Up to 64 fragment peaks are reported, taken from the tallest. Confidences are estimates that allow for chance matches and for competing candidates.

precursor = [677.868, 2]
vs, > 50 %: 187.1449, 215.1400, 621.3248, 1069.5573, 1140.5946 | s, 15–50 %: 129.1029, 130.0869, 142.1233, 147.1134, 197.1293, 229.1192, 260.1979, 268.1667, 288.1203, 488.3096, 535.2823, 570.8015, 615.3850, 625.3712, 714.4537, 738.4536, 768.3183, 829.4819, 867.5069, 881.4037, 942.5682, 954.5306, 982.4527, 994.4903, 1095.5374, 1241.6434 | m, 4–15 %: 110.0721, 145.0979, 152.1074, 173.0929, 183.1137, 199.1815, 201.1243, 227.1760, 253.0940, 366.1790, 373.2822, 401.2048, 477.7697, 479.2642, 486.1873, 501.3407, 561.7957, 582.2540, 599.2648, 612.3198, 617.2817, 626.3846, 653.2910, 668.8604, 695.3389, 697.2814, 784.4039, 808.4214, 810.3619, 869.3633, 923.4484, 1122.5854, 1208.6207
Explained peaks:
| m/z | ion |
|---|---|
| 110.0721 | imm(H) |
| 129.1029 | y1-H2O |
| 130.0869 | y1-NH3 |
| 145.0979 | internal-TA-CO |
| 147.1134 | y1 |
| 173.0929 | internal-TA |
| 187.1449 | a2 |
| 197.1293 | b2-H2O |
| 199.1815 | internal-II-CO |
| 201.1243 | internal-DI-CO |
| 215.1400 | b2 |
| 227.1760 | internal-II |
| 229.1192 | internal-DI |
| 253.0940 | internal-HD |
| 260.1979 | y2 |
| 268.1667 | b3-H2O |
| 288.1203 | internal-TAD |
| 366.1790 | internal-LHD |
| 373.2822 | y3 |
| 401.2048 | b4 |
| 477.7697 | y8^2 |
| 479.2642 | internal-LHDI |
| 488.3096 | y4 |
| 535.2823 | y9^2 |
| 561.7957 | y10-H2O^2 |
| 570.8015 | y10^2 |
| 599.2648 | b6-H2O |
| 612.3198 | y11-H2O^2 |
| 617.2817 | b6 |
| 621.3248 | y11^2 |
| 625.3712 | y5 |
| 668.8604 | prec-H2O^2 |
| 738.4536 | y6 |
| 954.5306 | y8 |
| 982.4527 | b9 |
| 1069.5573 | y9 |
| 1095.5374 | b10 |
| 1122.5854 | y10-H2O |
| 1140.5946 | y10 |
| 1208.6207 | b11 |
| 1241.6434 | y11 |
Proposed peptides:
- ITADSELHDIIK: almost certain
Chemical formula: C59H99N15O21; Share of listed intensity explained: 76%; Precursor neutral mass: 1353.721 Da; Residues the ladder does not order: S5-E6

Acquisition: Sample organism: Homo sapiens. Fragmentation: HCD.